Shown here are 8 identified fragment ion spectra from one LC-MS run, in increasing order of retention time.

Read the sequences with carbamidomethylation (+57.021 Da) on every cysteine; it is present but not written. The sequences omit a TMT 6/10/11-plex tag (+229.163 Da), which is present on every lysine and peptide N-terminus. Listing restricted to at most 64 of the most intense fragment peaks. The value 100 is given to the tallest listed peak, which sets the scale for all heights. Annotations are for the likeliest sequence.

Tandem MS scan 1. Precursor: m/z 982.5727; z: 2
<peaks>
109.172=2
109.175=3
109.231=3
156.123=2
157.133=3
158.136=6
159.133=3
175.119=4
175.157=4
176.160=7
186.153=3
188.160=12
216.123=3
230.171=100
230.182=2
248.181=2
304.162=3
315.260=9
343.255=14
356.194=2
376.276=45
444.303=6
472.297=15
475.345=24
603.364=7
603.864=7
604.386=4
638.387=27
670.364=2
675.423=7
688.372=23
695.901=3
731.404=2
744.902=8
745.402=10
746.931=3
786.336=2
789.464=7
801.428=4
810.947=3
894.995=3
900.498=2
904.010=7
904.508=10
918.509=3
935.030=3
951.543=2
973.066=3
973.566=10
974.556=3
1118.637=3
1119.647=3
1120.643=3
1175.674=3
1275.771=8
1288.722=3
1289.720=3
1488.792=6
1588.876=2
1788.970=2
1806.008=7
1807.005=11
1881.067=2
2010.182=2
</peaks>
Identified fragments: 230.171: tag ion; 315.260: a1; 343.255: b1; 376.276: y1; 444.303: a2; 472.297: b2; 475.345: y2; 604.386: y3; 638.387: y7^2; 670.364: b4-H2O; 675.423: y4; 688.372: b4; 695.901: y8^2; 744.902: b9^2; 745.402: b9^2 M+1; 789.464: y5; 810.947: y10^2; 900.498: y6-H2O; 918.509: y6; 973.066: prec-H2O^2; 973.566: prec-NH3^2; 1275.771: y7; 1288.722: b7; 1289.720: b7 M+1; 1488.792: b9
Candidate: IETDKENAEVK at M+1
Chance of being right: 0.99
Theoretical neutral mass: 1962.1242 Da
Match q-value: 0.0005
Taxon: Mus musculus

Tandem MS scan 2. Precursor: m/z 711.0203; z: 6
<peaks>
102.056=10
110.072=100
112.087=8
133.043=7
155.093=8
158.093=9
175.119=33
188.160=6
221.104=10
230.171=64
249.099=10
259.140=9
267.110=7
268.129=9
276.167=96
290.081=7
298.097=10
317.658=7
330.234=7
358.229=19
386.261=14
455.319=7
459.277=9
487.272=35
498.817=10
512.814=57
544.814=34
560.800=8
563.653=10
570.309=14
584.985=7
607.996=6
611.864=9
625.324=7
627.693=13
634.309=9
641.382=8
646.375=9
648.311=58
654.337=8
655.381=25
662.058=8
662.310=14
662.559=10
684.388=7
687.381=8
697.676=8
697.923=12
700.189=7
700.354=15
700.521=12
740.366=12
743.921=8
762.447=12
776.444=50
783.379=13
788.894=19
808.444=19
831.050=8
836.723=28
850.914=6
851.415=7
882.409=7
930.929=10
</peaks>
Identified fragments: 102.056: imm(E); 110.072: imm(H); 112.087: imm(R-NH3); 133.043: imm(C(cam)); 158.093: y1-NH3; 175.119: y1; 230.171: tag ion; 249.099: EH-H2O internal; 259.140: y2-NH3; 267.110: EH internal; 276.167: y2; 290.081: CE internal; 298.097: HC internal; 330.234: a1; 358.229: b1; 455.319: PK internal; 459.277: a2; 487.272: b2; 544.814: b5^2; 560.800: y7^2; 570.309: b3-CH4SO; 584.985: b11^3; 625.324: y8^2; 634.309: b3; 648.311: y5; 654.337: y14^3; 687.381: b8^2; 700.189: prec-CH4SO^6; 700.354: prec-CH4SO^6 M+1; 700.521: prec-CH4SO^6 M+2; 740.366: y10^2; 743.921: b9^2; 783.379: y17^3; 788.894: y11^2; 808.444: b10^2; 836.723: y18^3; 882.409: y19^3
Candidate: QEM(+15.99)PKPTSLEHCEEEVERPTEEKDGWETR at M+1
Chance of being right: 0.98
Theoretical neutral mass: 4259.0719 Da
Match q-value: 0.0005
Taxon: Mus musculus

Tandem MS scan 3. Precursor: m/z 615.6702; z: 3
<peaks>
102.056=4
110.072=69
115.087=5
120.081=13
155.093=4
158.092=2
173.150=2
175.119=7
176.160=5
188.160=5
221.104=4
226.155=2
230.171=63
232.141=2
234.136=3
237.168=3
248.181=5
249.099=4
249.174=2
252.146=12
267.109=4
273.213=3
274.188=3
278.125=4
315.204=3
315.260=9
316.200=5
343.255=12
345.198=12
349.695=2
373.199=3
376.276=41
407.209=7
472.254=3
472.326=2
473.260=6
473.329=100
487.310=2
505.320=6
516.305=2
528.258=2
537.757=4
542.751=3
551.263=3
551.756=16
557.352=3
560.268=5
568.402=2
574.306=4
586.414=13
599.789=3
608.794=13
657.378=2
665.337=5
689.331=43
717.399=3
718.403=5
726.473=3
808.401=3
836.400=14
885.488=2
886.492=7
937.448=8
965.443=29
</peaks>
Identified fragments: 102.056: imm(E); 110.072: imm(H); 120.081: imm(F); 230.171: tag ion; 237.168: y2^2; 249.099: EH-H2O internal; 267.109: EH internal; 345.198: b1; 376.276: y1; 473.260: b2; 473.329: y2; 542.751: b7-H2O^2; 551.756: b7^2; 568.402: y3-H2O; 574.306: b3; 586.414: y3; 689.331: b4; 808.401: a5; 836.400: b5; 937.448: a6; 965.443: b6
Candidate: DQTDFEHRIPK at M+1
Chance of being right: 0.90
Theoretical neutral mass: 1842.9994 Da
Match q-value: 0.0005
Taxon: Mus musculus

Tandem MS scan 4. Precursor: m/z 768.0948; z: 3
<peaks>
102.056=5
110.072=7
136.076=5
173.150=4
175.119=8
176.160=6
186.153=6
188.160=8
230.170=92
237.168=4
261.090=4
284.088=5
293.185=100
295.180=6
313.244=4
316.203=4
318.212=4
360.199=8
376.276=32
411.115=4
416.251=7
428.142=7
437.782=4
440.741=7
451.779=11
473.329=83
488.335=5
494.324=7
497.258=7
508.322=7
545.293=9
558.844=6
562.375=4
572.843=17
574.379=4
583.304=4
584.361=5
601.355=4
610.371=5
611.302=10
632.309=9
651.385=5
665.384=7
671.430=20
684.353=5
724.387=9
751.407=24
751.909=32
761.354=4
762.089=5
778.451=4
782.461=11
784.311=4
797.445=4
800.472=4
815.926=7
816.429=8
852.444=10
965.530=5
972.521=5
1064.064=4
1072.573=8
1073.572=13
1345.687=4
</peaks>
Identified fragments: 102.056: imm(E); 230.170: tag ion; 237.168: y2^2; 376.276: y1; 416.251: b1; 451.779: b3^2; 473.329: y2; 508.322: b4^2; 545.293: b2; 572.843: b5^2; 574.379: y3; 601.355: b6^2; 665.384: b7^2; 671.430: y4; 751.407: b9^2; 751.909: b9^2 M+1; 762.089: prec-NH3^3; 782.461: y5-H2O; 800.472: y5; 815.926: b10^2; 816.429: b10^2 M+1; 972.521: y7
Candidate: WEKLEGQGDEPTPK at M+1
Chance of being right: 0.99
Theoretical neutral mass: 2300.2621 Da
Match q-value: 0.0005
Taxon: Mus musculus

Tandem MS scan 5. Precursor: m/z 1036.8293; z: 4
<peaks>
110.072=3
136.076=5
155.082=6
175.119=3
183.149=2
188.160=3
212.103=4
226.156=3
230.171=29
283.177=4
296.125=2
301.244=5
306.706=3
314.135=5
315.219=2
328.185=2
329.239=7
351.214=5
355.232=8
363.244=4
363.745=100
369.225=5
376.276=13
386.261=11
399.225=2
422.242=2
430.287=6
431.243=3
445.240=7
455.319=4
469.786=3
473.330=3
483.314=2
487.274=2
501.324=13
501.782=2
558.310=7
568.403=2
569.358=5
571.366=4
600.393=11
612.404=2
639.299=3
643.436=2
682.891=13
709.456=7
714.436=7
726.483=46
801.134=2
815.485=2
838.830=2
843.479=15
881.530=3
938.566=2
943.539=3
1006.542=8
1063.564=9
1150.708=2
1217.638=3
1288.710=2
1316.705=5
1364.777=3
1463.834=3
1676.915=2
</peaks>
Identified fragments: 136.076: imm(Y); 155.082: GP internal; 212.103: GPG internal; 230.171: tag ion; 296.125: PTD-H2O internal; 301.244: a1; 306.706: y3-NH3^2; 314.135: PTD internal; 315.219: y3^2; 329.239: b1; 351.214: PPR internal; 355.232: y4-NH3^2; 363.745: y4^2; 376.276: y1; 430.287: b2; 455.319: PK internal; 469.786: y6^2; 473.330: a3; 483.314: b3-H2O; 501.324: b3; 568.403: IPK internal; 600.393: b4; 612.404: y3-NH3; 639.299: PLSEPD internal; 682.891: y10^2; 709.456: y4-NH3; 714.436: b5; 726.483: y4; 801.134: y18^3; 815.485: a6; 838.830: y19^3; 843.479: b6; 881.530: PTDIPK internal; 938.566: y6; 1006.542: b7; 1063.564: b8; 1217.638: b10; 1288.710: a11; 1316.705: b11; 1364.777: y10; 1463.834: y23^2
Candidate: VTAVNEYGPGVPTDIPKPVLASDPLSEPDPPRK at M+1
Chance of being right: 0.98
Theoretical neutral mass: 4142.2872 Da
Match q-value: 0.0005
Taxon: Mus musculus

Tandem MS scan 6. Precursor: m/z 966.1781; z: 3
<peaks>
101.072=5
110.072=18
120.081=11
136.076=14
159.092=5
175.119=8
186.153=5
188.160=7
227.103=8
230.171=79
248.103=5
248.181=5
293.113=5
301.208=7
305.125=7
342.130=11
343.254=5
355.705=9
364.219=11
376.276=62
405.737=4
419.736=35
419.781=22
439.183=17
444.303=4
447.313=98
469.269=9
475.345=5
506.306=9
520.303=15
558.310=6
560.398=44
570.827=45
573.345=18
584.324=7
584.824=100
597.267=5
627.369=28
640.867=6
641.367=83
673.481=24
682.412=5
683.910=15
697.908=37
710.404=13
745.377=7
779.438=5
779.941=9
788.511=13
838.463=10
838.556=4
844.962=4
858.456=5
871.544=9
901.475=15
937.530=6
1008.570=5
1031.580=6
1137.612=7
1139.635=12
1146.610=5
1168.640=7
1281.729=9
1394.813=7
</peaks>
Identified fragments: 136.076: imm(Y); 159.092: imm(W); 230.171: tag ion; 293.113: YE internal; 301.208: b1; 376.276: y1; 447.313: y2; 520.303: b4^2; 560.398: y3; 584.824: b5^2; 641.367: b6^2; 673.481: y4; 697.908: b7^2; 779.438: b8^2; 779.941: b8^2 M+1; 788.511: y5; 871.544: y6-CH4SO; 901.475: b10^2; 1031.580: y7-CH4SO; 1146.610: y8-CH4SO; 1168.640: b5; 1281.729: b6; 1394.813: b7
Candidate: AKYW(+31.99)ELIYEDCM(+15.99)DLIAK
Chance of being right: 0.90
Theoretical neutral mass: 2895.5007 Da
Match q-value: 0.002
Taxon: Mus musculus

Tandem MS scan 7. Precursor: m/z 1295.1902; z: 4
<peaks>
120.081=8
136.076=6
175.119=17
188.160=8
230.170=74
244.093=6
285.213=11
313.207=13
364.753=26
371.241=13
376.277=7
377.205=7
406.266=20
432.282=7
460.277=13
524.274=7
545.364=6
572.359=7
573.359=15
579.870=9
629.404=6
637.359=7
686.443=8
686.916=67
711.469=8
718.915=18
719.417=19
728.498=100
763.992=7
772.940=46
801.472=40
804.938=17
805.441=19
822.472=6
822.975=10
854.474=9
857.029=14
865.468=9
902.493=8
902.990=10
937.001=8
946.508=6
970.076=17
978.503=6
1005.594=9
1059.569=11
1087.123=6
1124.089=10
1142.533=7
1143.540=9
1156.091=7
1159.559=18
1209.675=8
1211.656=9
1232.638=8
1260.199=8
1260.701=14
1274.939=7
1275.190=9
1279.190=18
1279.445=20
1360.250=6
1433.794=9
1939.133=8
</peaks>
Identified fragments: 120.081: imm(F); 136.076: imm(Y); 175.119: y1; 230.170: tag ion; 364.753: y4^2; 371.241: y3; 377.205: b1; 460.277: b2-CH4SO; 524.274: b2; 572.359: DKV internal; 573.359: b3-CH4SO; 637.359: b3; 686.443: b4-CH4SO; 711.469: y4-NH3; 718.915: b8^2; 719.417: b8^2 M+1; 728.498: y4; 763.992: y9^2; 801.472: b5-CH4SO; 804.938: b10^2; 805.441: b10^2 M+1; 854.474: b11^2; 857.029: y11^2; 865.468: b5; 970.076: y13^2; 1005.594: y14^2; 1087.123: y15^2; 1156.091: b16^2; 1209.675: y18^2; 1260.199: y19^2; 1260.701: y19^2 M+1; 1360.250: y21^2; 1433.794: y22^2; 1939.133: y13
Candidate: M(+15.99)FIIDKVDGDVCSLNEFSITGSTYAPEGEVLKNDKPVR at M+1
Chance of being right: 0.95
Theoretical neutral mass: 5175.7284 Da
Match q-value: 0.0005
Taxon: Mus musculus

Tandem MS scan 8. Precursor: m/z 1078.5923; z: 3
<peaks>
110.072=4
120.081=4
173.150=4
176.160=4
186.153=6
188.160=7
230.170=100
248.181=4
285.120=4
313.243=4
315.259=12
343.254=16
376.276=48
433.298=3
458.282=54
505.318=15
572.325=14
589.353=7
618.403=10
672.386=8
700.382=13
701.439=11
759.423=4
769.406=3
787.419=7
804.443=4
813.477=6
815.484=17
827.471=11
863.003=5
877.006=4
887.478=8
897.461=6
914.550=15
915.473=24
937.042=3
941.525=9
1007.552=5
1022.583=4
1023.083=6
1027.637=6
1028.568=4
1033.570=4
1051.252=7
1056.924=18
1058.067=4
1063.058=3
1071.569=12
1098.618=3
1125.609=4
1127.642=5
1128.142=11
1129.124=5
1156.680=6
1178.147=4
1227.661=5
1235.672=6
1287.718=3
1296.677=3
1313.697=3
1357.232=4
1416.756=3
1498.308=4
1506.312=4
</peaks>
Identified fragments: 230.170: tag ion; 315.259: a1; 343.254: b1; 376.276: y1; 458.282: b2; 505.318: y2; 572.325: b3; 618.403: y3; 672.386: a4; 700.382: b4; 701.439: y4-CH4SO; 759.423: a5; 769.406: b5-H2O; 787.419: b5; 815.484: y5-CH4SO; 827.471: b11^2; 877.006: b12^2; 887.478: a6; 897.461: b6-H2O; 914.550: y6-CH4SO; 915.473: b6; 941.525: b13^2; 1027.637: y7-CH4SO; 1056.924: prec-CH4SO^3; 1063.058: b15-NH3^2; 1071.569: b15^2; 1125.609: b8; 1156.680: y8-CH4SO; 1287.718: y9-CH4SO; 1296.677: b10; 1416.756: y10-CH4SO
Candidate: IDNQSQPLGNKVEMEIVNM(+15.99)LEK at M+1
Chance of being right: 0.90
Alternative assignments: IDNQSQPLGNKVEM(+15.99)EIVNMLEK at M+1 (0.10)
Same sequence; the site is what is uncertain.
Theoretical neutral mass: 3231.7452 Da
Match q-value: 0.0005
Taxon: Mus musculus

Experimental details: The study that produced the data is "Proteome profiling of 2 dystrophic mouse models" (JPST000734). Organism of origin: Mus musculus. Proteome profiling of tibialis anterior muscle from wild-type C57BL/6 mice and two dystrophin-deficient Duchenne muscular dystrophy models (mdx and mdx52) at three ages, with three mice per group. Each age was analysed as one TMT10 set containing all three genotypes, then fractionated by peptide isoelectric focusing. Conditions of this sample: strain: C57BL/6 background; material: tibialis anterior muscle; health: mixed: healthy and Duchenne muscular dystrophy models; time: 16 weeks of age; multiplexed genotypes: wild type, mdx, mdx52 (3 mice each); fraction: IEF fraction 45. For digestion, trypsin was used. The spectra come from Q Exactive, and fragmentation was by HCD.